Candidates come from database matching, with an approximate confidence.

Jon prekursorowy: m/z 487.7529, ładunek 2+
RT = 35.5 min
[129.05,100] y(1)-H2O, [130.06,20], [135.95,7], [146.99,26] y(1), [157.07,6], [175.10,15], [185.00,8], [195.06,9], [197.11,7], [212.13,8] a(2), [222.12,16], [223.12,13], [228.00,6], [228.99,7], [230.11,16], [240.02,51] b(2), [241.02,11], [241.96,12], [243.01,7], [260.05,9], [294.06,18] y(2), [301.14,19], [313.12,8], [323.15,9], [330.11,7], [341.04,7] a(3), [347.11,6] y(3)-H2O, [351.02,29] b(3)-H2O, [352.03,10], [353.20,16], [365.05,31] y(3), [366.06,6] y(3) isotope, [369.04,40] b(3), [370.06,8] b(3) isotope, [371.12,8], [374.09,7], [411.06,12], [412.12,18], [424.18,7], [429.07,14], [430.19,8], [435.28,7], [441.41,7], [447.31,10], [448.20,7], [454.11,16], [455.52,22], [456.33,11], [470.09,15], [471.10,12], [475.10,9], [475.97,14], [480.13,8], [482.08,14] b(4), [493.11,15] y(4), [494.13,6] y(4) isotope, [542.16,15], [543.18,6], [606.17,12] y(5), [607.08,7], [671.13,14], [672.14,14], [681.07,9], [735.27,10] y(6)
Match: [Gln->pyro-Glu]-QKEIQAM[Oxidation]K (0.99)
Modified residues: cyclisation to pyroglutamate on the N-terminus and oxidation on M7; Formula: C41H71N11O14S; Precursor mass error: +1.0 ppm; Intensity explained: 43%; Source protein: Spectrin alpha chain, erythrocytic 1 (SPTA1, P02549); Protein's organism: Homo sapiens; Measured neutral mass: 973.491 Da; Residues whose order the peaks leave open: Q1-K2

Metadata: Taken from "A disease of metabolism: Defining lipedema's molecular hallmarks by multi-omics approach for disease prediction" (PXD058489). The biological material was derived from Homo sapiens. Proteolysis was carried out with trypsin. The instrument used was Orbitrap Fusion Lumos. The fragment scans are low resolution (about ±0.5 m/z).